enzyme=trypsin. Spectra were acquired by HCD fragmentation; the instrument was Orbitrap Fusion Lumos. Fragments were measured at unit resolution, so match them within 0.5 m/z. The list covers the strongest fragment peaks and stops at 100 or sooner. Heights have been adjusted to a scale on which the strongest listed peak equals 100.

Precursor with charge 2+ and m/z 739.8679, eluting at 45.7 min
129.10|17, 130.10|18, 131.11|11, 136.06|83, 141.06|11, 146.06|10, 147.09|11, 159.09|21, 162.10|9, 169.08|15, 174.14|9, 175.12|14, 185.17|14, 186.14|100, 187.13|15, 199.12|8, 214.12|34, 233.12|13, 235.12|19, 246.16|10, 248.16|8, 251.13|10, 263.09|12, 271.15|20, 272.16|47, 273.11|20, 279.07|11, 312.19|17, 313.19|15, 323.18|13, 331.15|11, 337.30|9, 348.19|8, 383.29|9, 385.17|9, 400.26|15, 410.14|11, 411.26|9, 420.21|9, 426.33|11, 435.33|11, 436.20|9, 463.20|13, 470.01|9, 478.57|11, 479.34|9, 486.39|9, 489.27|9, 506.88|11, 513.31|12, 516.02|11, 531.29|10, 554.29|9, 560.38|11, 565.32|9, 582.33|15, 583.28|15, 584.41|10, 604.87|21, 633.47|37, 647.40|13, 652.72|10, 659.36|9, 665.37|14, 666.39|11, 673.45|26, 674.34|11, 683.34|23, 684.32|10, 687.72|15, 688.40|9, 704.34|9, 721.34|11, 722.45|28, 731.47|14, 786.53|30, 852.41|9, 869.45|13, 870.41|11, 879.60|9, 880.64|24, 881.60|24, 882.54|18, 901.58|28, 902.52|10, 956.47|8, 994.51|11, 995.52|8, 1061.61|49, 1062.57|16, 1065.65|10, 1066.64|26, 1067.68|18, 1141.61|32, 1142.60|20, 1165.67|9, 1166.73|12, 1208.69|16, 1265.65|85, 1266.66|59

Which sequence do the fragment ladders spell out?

The precursor at m/z 739.8679, charge 2+, has a neutral mass of 1477.721 Da.

y ions in order from the C-terminus, measured from water plus a proton (19.018):
y1 175.12: +156.10 = R
y2 272.16: +97.04 = P
y4 513.31: +241.15 = a gap consistent with K/Q + L/I
y5 673.45: +160.14 = C(+57.02)
y6 786.53: +113.08 = L/I
y7 901.58: +115.05 = D
y8 1061.61: +160.03 = C(+57.02)
y9 1208.69: +147.08 = F
y10 1265.65: +56.96 = G
How far from the last y ion to MH+? 213.08 = a gap consistent with G + R, or N + V

Beginning at a proton (1.007), read the b ions from the N-terminus:
b2 214.12: +213.11 = a gap consistent with G + R, or N + V
b3 271.15: +57.03 = G

These steps get as far as [213.11 Da]GFC[Carbamidomethyl]DLC[Carbamidomethyl][241.15 Da]PR, leaving the gaps open. Any L could be I.

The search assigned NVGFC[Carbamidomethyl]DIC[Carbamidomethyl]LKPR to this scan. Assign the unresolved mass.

Gap 213.11 -> NV (213.111)
Gap 241.15 -> LK (241.179)
The whole peptide comes to 1477.717 Da, against 1477.721 measured.

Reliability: 0.99
Peak labels: 175.12 is y1 | 272.16 is y2 | 513.31 is y4 | 673.45 is y5 | 786.53 is y6 | 901.58 is y7 | 1061.61 is y8 | 531.29 is y8²⁺ | 1208.69 is y9 | 1265.65 is y10 | 633.47 is y10²⁺ | 214.12 is b2 | 271.15 is b3 | 383.29 is y3-NH3 | 186.14 is a2 | 400.26 is b4-H2O or y3 | 674.34 is y5 M+1 | 902.52 is y7 M+1 | 1062.57 is y8 M+1 | 1266.66 is y10 M+1